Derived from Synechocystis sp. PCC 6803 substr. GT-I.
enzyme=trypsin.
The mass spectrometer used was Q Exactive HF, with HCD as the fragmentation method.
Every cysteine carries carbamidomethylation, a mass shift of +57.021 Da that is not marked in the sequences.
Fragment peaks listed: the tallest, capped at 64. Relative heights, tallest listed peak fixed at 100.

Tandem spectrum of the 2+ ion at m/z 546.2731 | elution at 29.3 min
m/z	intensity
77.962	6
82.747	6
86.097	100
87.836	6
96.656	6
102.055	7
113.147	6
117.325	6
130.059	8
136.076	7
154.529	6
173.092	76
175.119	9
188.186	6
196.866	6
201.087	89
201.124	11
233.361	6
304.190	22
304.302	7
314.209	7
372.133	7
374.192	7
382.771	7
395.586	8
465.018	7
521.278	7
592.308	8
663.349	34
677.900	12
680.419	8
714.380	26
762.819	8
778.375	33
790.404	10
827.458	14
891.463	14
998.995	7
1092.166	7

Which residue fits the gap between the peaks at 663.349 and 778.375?
A difference of 115.026 is observed; it matches aspartate (D), residue mass 115.027.

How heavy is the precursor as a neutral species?
It comes to 1090.532 Da, via (m/z − 1.00728) × 2.

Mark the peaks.
521.278 y4, 592.308 y5, 663.349 y6, 778.375 y7, 891.463 y8, 201.087 b2, 714.380 y7-CH4SO, 827.458 y8-CH4SO, 173.092 a2, 86.097 imm. L/I, 102.055 imm. E

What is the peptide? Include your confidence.
AELDAANLM[Oxidation]K - firm, 99%